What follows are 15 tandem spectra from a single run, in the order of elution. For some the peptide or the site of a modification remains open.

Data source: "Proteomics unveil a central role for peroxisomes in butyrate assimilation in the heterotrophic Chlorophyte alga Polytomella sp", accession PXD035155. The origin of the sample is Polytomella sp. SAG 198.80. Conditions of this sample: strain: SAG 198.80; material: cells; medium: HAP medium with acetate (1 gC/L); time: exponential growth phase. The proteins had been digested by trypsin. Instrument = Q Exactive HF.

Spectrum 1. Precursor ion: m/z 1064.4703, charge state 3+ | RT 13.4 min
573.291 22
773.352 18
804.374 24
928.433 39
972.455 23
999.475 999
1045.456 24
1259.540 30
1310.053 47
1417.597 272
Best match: TVDKEVEEEEAEEEKPEEEEGNVEEEK [weak]
Neutral mass: 3190.389 Da
Assigned peaks:
b5 573.291
y13++ 773.352
y7 804.374
y22++ 1310.053
y12 1417.597

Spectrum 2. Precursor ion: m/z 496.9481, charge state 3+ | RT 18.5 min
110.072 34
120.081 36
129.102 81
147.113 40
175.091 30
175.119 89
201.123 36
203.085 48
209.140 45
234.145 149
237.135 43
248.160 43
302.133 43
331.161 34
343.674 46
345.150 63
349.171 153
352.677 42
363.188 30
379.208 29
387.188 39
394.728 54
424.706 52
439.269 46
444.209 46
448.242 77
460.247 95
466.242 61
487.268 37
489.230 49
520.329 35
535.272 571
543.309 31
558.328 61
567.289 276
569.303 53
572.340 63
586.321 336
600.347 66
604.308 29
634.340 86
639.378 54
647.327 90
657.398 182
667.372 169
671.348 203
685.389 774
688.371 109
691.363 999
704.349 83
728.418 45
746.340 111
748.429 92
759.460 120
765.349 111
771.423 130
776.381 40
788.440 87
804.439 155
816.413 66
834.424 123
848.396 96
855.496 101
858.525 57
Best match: KLNTEVIGVSVDSK [very strong]
Elemental formula: C64H113N17O23
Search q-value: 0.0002
Neutral mass: 1487.822 Da
Stretches of unproven order: K1-E5
Assigned peaks:
y1-H2O 129.102
y1 147.113
y3++ 175.091
y2 234.145
SVD internal 302.133
y3-H2O 331.161
y3 349.171
b4-H2O 439.269
NTEV internal 444.209
y4 448.242
y5 535.272
a5 558.328
b5 586.321
y6 634.340
a6 657.398
b6-H2O 667.372
b6 685.389
y7 691.363
y8 804.439
b8 855.496

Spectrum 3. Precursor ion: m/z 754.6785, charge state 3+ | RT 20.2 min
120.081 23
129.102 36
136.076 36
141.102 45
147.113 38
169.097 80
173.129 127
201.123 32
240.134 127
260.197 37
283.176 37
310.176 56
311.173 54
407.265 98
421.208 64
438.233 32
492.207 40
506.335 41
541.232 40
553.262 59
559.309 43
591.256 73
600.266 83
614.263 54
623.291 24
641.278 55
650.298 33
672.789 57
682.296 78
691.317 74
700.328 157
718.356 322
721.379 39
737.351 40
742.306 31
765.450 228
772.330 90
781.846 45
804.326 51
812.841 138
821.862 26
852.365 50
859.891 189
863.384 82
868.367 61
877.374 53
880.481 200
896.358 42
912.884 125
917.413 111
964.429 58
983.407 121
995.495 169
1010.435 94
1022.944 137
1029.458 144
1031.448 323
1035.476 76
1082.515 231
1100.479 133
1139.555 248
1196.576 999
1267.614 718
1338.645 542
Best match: TVNNDHDRFQATYFDQYK [very strong]
Elemental formula: C100H140N28O33
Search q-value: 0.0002
Protein match: acetate--CoA ligase (A6XGS5)
Neutral mass: 2261.014 Da
Stretches of unproven order: T1-V2, H6-Q10
Assigned peaks:
Imm-F 120.081
y1-H2O 129.102
Imm-Y 136.076
y1 147.113
a2 173.129
b2 201.123
y2 310.176
y3-NH3 421.208
y3 438.233
y4 553.262
b11-NH3++ 641.278
b12-H2O++ 691.317
y5 700.328
b13++ 781.846
y13++ 859.891
y6 863.384
b15++ 912.884
y14++ 917.413
y7 964.429
y16-NH3++ 1022.944
y16++ 1031.448
y8 1035.476
Probably mixed in: APAAGGSDDGTTVFIK, charge 2, m/z 753.88; its peaks: b2 169.097, b3 240.134, y2 260.197, b4 311.173, y3 407.265, y4 506.335, y7 765.450, y9 995.495, b13 1100.479, y11 1139.555, y12 1196.576, y13 1267.614, y14 1338.645

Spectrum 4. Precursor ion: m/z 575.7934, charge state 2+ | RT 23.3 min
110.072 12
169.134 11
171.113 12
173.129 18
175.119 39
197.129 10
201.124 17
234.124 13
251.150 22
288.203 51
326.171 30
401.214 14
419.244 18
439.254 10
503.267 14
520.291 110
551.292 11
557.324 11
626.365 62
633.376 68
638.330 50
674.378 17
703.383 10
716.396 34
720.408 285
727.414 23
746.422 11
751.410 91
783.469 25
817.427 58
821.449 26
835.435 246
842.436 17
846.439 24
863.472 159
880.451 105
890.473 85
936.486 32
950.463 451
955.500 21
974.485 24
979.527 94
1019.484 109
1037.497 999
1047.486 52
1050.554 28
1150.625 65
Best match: ISDDSITMIR [very strong]
Elemental formula: C47H83N13O18S
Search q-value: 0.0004
Protein match: T-complex protein 1 subunit alpha (PPAR00522_LOCUS1651, A0A7S0UNY5)
Neutral mass: 1149.572 Da
Stretches of unproven order: none
Assigned peaks:
a2 173.129
y1 175.119
b2 201.124
y2 288.203
y3 419.244
y4-NH3 503.267
y4 520.291
y5 633.376
y6-NH3 703.383
y6 720.408
y7-H2O 817.427
y7 835.435
y8 950.463
y9-H2O 1019.484
y9 1037.497

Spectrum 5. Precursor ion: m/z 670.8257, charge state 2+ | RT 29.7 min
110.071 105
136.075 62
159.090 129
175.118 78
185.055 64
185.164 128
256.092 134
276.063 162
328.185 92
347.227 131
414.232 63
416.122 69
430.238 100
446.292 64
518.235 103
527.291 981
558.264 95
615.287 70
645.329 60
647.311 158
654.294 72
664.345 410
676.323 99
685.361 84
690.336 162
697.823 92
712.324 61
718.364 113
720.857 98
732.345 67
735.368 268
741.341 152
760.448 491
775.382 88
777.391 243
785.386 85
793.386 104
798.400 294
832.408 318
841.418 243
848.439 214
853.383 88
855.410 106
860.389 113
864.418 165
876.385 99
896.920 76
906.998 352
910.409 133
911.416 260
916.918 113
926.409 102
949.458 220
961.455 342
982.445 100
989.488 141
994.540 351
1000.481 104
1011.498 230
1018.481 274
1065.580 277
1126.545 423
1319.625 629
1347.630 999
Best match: DC[+57.0215]ASFGGSLVLSK [strong]
Elemental formula: C57H93N15O20S
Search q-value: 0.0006
Protein match: V-type proton ATPase subunit a (PPAR00522_LOCUS17434, A0A7S0VAI9)
Neutral mass: 1339.637 Da
Stretches of unproven order: D1-C2, S4-F5, G6-L9, L11-K13
Assigned peaks:
b2 276.063
y3 347.227
b4-H2O 416.122
y4 446.292
y8 760.448
y10 994.540
y11 1065.580

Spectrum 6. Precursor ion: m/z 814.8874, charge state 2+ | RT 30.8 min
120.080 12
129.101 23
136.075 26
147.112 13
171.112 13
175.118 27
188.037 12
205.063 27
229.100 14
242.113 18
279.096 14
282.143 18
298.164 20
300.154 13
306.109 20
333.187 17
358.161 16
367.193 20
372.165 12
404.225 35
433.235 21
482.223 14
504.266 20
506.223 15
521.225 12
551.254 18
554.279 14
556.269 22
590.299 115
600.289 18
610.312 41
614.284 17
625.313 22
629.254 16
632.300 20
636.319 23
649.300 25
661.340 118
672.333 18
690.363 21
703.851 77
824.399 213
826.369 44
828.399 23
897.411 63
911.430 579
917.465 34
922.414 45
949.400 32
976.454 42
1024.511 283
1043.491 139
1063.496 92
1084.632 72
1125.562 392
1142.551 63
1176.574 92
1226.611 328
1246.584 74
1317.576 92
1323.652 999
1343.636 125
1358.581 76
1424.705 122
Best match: GM[+15.9949]TPTTLSYAWAASR [very strong]
Elemental formula: C71H109N19O23S
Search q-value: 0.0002
Protein match: NADP-dependent oxidoreductase domain-containing protein (PPAR00522_LOCUS13246, A0A7S0V932)
Neutral mass: 1627.760 Da
Stretches of unproven order: G1-M2, A13-S14
Assigned peaks:
Imm-Y 136.075
y1 175.118
b2 205.063
b3-CH4SO 242.113
TPT-H2O internal 282.143
TPT internal 300.154
b3 306.109
y3 333.187
y4 404.225
y10-H2O++ 554.279
y5 590.299
y6 661.340
y13-H2O++ 703.851
y7 824.399
y8 911.430
y9 1024.511
y10 1125.562
y11 1226.611
y12 1323.652
y13 1424.705

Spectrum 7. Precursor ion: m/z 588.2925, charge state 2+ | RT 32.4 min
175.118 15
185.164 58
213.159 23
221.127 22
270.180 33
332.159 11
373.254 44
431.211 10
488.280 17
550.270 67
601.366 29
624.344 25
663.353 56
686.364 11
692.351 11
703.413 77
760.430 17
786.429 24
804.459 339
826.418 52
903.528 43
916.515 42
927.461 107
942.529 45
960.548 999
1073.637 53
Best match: TFTYIGFGGGR [strong]
Elemental formula: C55H78N14O15
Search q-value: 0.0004
Protein match: Sterol 14-demethylase (PPAR00522_LOCUS5680, A0A7S0UU60)
Neutral mass: 1174.570 Da
Stretches of unproven order: T1-F2, G6-G10
Assigned peaks:
y1 175.118
a2 221.127
b3-H2O 332.159
y6 550.270
y7 663.353
y8 826.418
y9 927.461

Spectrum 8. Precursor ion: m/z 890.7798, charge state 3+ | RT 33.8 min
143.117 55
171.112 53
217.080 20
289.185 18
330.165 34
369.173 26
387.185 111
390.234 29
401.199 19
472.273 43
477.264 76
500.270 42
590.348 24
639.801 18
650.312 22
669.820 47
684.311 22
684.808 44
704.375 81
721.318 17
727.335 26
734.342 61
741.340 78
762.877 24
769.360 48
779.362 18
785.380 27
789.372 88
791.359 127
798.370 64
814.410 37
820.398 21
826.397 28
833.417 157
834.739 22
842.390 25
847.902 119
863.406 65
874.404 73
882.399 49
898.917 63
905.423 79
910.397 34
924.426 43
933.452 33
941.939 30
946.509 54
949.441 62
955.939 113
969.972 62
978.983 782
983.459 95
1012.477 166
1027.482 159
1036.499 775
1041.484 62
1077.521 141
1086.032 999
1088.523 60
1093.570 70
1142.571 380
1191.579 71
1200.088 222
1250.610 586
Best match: AVTDIVDGGRPTHEEFLENLSTAAK [very strong]
Elemental formula: C115H184N32O41
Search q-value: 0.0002
Protein match: Nucleoside phosphorylase domain-containing protein (PPAR00522_LOCUS1252, A0A7S0Y7R1)
Neutral mass: 2669.318 Da
Stretches of unproven order: A1-V2, G8-E15, L17-N19, A23-K25
Assigned peaks:
a2 143.117
b2 171.112
TD internal 217.080
y3 289.185
TDI internal 330.165
b4-H2O 369.173
b4 387.185
y4 390.234
a5 472.273
y5 477.264
b5 500.270
y6 590.348
b15++ 789.372
y9 946.509
y18-H2O++ 969.972
y18++ 978.983
y19++ 1036.499
y20-NH3++ 1077.521
y20++ 1086.032
b20-H2O++ 1088.523
y21++ 1142.571
b22++ 1191.579
y22++ 1200.088
y23++ 1250.610

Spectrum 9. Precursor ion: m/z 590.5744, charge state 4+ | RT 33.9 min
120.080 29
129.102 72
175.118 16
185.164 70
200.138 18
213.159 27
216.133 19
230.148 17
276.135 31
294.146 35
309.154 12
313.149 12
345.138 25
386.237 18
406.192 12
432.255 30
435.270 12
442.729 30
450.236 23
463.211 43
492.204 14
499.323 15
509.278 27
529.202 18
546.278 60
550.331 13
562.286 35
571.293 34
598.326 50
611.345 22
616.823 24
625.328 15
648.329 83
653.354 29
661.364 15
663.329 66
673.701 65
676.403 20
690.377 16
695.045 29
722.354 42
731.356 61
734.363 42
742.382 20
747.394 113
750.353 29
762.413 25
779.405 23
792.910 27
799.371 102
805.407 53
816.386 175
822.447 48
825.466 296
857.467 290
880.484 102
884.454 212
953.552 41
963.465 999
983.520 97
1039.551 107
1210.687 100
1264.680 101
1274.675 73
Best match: VLASM[+15.9949]KPGATLGLSHGFLLGVM[+15.9949]K [strong]
Elemental formula: C106H179N27O29S2
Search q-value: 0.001
Protein match: Acetohydroxy-acid reductoisomerase (PPAR00522_LOCUS1196, A0A7S0UNF4)
Neutral mass: 2358.268 Da
Stretches of unproven order: V1-L2, A3-K6, P7-L11, G12-S14, G16-F17, G20-V21, M22-K23
Assigned peaks:
Imm-F 120.080
y1-H2O 129.102
a2 185.164
b2 213.159
y2-CH4SO 230.148
y2-H2O 276.135
y2 294.146
y4-CH4SO 386.237
y4 450.236
y5-CH4SO 499.323
y9++ 509.278
y6 676.403
y17-CH4SO++ 825.466
y17++ 857.467
y8 880.484
y9-CH4SO 953.552
y12-CH4SO 1210.687
y12 1274.675

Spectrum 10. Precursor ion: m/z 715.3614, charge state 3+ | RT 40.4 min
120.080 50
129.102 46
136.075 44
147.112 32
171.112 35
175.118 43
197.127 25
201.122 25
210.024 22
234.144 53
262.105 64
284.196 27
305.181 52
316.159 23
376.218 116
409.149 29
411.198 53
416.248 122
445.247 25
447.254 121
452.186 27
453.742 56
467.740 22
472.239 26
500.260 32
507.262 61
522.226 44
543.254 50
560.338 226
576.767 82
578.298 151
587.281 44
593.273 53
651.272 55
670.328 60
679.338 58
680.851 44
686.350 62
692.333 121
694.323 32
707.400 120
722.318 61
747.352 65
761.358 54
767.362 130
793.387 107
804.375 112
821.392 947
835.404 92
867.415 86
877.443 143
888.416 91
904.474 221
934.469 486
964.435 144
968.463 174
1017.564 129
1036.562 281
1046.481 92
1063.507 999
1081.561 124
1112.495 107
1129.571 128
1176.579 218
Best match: VAAQHANELELM[+15.9949]NFLAAASK [very strong]
Elemental formula: C93H150N26O30S
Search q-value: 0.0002
Protein match: Uncharacterized protein (PPAR00522_LOCUS418, A0A7S0UNZ0)
Neutral mass: 2143.062 Da
Stretches of unproven order: V1-A2, A3-H5, M12-N13
Assigned peaks:
Imm-F 120.080
y1-H2O 129.102
y1 147.112
b2 171.112
y2 234.144
y3 305.181
y4 376.218
M[+15.9949]NF internal 409.149
b8++ 411.198
y5 447.254
HANE internal 452.186
b9++ 467.740
b5 507.262
y6 560.338
b6 578.298
b7 692.333
y7 707.400
a8 793.387
b8-NH3 804.375
b8 821.392
b9 934.469
y9 968.463
y10-CH4SO 1017.564
b10-NH3 1046.481
b10 1063.507
y10 1081.561
b11 1176.579

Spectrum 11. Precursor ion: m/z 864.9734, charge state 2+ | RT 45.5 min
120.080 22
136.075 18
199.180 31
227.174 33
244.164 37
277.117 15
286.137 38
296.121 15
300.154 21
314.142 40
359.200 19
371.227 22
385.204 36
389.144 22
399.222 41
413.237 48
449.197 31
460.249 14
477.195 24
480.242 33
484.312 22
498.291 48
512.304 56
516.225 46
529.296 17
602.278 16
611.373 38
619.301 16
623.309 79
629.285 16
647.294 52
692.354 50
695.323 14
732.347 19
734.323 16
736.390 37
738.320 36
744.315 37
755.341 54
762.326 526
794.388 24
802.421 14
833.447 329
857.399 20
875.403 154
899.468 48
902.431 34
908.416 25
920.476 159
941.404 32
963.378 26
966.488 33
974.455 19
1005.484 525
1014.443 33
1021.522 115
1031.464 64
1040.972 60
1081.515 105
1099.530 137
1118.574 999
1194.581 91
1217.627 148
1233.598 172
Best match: LLADVVIPSEYGLDPK [very strong]
Elemental formula: C80H129N17O25
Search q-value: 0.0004
Protein match: Inositol hexakisphosphate and diphosphoinositol-pentakisphosphate kinase (PPAR00522_LOCUS9861, A0A7S0UVY2)
Neutral mass: 1727.932 Da
Stretches of unproven order: A3-D4, P8-E10, G12-D14, P15-K16
Assigned peaks:
Imm-Y 136.075
a2 199.180
b2 227.174
y2 244.164
ADV internal 286.137
LAD internal 300.154
ADVV internal 385.204
LADV internal 399.222
b4 413.237
PSEY internal 477.195
a5 484.312
b5 512.304
y5 529.296
b6 611.373
y6 692.354
y9 1005.484
y10 1118.574
y11 1217.627
Probably mixed in: LDC[+57.0215]FLDTATNVFGEK, charge 2, m/z 865.40; its peaks: b3 389.144, y4 480.242, y9 966.488, y10 1081.515

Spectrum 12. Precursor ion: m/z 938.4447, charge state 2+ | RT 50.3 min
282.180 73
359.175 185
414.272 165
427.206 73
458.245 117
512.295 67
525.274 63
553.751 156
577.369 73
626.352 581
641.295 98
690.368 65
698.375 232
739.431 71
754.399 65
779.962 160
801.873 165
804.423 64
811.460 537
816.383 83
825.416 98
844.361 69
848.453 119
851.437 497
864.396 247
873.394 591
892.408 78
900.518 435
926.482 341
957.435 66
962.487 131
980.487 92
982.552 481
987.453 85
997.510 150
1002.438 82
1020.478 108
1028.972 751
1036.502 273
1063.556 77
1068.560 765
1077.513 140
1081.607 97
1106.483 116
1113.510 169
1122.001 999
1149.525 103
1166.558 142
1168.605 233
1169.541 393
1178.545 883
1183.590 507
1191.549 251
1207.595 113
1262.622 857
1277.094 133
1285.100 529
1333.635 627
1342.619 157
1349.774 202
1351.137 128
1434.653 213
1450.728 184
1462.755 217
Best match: DALAATAANDMILDLDSR [strong]
Elemental formula: C77H130N22O30S
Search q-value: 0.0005
Protein match: Kinesin-like protein (PPAR00522_LOCUS15796, A0A7S0V742)
Neutral mass: 1874.875 Da
Stretches of unproven order: D1-A5, M11-R18
Assigned peaks:
b6-H2O 525.274
y8 962.487
y9 1077.513
y10 1191.549
y11 1262.622
y12 1333.635
y13 1434.653

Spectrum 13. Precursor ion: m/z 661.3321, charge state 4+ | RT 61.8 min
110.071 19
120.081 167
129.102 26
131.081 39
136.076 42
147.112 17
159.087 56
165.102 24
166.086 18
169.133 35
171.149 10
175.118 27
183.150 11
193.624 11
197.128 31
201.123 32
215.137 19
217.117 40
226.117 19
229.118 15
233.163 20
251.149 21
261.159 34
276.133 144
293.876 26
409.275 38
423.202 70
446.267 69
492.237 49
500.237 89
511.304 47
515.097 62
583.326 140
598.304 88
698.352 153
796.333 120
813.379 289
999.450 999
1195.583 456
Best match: SAFQFLHLFLDQPVWDDHAVTR [strong]
Elemental formula: C124H176N32O33
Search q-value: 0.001
Neutral mass: 2641.299 Da
Stretches of unproven order: S1-Q12, P13-V14, A19-T21
Assigned peaks:
Imm-H 110.071
Imm-F 120.081
a2 131.081
PV-CO internal 169.133
y1 175.118
PV internal 197.128
VT internal 201.123
QP internal 226.117
LD internal 229.118
FL-CO internal 233.163
LH internal 251.149
FL internal 261.159
FQ internal 276.133
FQF internal 423.202
y4 446.267
y8++ 500.237
y5 583.326
y10++ 598.304
y6 698.352
y7 813.379
y8 999.450
y10 1195.583

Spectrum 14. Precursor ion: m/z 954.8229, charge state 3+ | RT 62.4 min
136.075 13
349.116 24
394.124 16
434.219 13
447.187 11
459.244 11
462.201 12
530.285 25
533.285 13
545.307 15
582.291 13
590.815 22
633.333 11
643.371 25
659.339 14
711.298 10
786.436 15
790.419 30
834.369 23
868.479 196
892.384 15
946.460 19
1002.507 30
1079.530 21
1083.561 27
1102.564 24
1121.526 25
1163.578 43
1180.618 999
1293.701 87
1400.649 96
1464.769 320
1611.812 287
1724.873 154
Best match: SNM[+15.9949]LETAYLVLFGNLPSQPQLAHFR [strong]
Elemental formula: C130H200N34O37S
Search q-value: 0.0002
Protein match: Citrate synthase (PPAR00522_LOCUS16963, A0A7S0VEM7)
Neutral mass: 2861.447 Da
Stretches of unproven order: S1-M3, E5-L11, G13-N14, S17-Q18, P19-Q20, H23-R25
Assigned peaks:
Imm-Y 136.075
b3 349.116
y3 459.244
b4 462.201
y4 530.285
y9-H2O++ 533.285
y10-NH3++ 582.291
y10++ 590.815
y5 643.371
y7 868.479
y9 1083.561
b10-NH3 1121.526
y10-NH3 1163.578
y10 1180.618
y11 1293.701
y13 1464.769
y14 1611.812

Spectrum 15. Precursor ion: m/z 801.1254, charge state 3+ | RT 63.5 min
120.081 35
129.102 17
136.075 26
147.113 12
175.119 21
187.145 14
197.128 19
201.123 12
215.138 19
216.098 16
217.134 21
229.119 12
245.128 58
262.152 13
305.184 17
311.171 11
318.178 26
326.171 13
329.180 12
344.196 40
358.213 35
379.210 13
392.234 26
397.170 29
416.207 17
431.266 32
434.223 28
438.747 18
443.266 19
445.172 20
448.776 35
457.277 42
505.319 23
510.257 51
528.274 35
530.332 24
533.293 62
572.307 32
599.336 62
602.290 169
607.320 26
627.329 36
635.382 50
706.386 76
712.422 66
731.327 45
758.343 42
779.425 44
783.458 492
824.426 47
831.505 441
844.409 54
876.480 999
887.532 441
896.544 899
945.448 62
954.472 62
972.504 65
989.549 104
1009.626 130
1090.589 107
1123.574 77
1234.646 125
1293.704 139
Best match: KLEEVIAILASGSTLPFVVESAK [very strong]
Elemental formula: C110H185N25O34
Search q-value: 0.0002
Protein match: Inosine triphosphate pyrophosphatase (PPAR00522_LOCUS6335, A0A7S0YDA5)
Neutral mass: 2400.354 Da
Stretches of unproven order: K1-V5, A10-S11, G12-T14, F17-V18, S21-A22
Assigned peaks:
Imm-F 120.081
y1-H2O 129.102
y1 147.113
TL-CO internal 187.145
TL-H2O internal 197.128
y2-NH3 201.123
TL internal 215.138
ASG internal 216.098
PF-CO internal 217.134
EV internal 229.119
PF internal 245.128
y3 305.184
LASG internal 329.180
PFV internal 344.196
LPF internal 358.213
b7++ 392.234
y4-H2O 416.207
y4 434.223
y8++ 438.747
PFVV internal 443.266
b8++ 448.776
LPFV internal 457.277
b9++ 505.319
y5 533.293
PFVVE internal 572.307
b5 599.336
b6 712.422
y7 779.425
b7 783.458
y8 876.480
b8 896.544
y9 989.549
b9 1009.626
y12 1234.646